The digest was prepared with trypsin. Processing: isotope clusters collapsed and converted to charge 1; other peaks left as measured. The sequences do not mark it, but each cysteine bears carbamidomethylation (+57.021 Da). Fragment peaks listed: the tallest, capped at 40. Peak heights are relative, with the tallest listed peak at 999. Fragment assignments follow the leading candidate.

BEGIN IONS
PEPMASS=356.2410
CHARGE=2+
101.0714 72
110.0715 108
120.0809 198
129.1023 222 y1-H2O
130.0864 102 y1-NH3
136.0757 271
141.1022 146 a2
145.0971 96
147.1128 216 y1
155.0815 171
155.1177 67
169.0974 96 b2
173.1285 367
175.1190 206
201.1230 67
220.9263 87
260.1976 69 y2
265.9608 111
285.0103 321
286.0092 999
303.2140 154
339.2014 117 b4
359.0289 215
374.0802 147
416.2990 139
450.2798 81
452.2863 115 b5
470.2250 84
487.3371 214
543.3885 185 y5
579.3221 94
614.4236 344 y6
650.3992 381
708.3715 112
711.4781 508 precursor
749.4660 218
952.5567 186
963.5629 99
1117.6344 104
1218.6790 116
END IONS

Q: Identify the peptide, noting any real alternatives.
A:
  PAAVLLK: 98%